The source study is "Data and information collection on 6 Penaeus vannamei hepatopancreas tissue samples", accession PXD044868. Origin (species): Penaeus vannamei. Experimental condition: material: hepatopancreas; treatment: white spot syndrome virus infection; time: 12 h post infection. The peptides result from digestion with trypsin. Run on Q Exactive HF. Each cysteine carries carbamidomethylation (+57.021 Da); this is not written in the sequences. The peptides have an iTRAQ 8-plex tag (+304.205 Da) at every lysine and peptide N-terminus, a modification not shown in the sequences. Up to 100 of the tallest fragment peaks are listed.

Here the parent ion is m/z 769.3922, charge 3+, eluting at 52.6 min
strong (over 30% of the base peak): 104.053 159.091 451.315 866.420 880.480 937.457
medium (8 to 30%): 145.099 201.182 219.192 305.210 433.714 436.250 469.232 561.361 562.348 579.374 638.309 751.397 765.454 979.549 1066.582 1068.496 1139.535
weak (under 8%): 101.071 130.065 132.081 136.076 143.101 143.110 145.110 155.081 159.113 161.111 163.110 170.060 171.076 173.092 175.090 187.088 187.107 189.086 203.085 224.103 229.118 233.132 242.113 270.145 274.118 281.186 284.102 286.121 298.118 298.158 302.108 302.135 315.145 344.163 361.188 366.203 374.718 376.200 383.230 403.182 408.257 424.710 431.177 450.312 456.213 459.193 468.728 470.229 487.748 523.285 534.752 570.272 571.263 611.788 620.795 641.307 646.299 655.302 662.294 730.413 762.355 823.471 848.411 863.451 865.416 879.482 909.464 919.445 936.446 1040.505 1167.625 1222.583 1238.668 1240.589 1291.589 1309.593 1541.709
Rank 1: MSDLDAMATSVDWQK
Probability: 99%
Precursor error: +0.2 ppm
Matched intensity: 70%
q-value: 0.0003
Fragment annotation: 101.071 [imm. Q], 104.053 [imm. M], 155.081 [internal AT-H2O], 159.091 [imm. W], 159.113 [internal SV-CO], 171.076 [internal TS-H2O], 173.092 [internal AT], 175.090 [internal AM-CO], 187.107 [internal SV], 189.086 [internal TS], 203.085 [internal AM], 229.118 [internal DL], 302.135 [internal SVD], 305.210 [cleaved tag], 315.145 [internal WQ], 374.718 [y3-NH3++], 383.230 [y3++], 403.182 [internal TSVD], 408.257 [a1], 431.177 [internal SDLD], 436.250 [b1], 451.315 [y1], 523.285 [b2], 561.361 [y2-H2O], 562.348 [y2-NH3], 579.374 [y2], 638.309 [b3], 751.397 [b4], 765.454 [y3], 848.411 [b5-H2O], 863.451 [y4-NH3], 866.420 [b5], 880.480 [y4], 909.464 [a6], 919.445 [b6-H2O], 937.457 [b6], 979.549 [y5], 1040.505 [a7], 1066.582 [y6], 1068.496 [b7], 1139.535 [b8], 1167.625 [y7], 1238.668 [y8], 1240.589 [b9], 1309.593 [b10-H2O], 1541.709 [b12]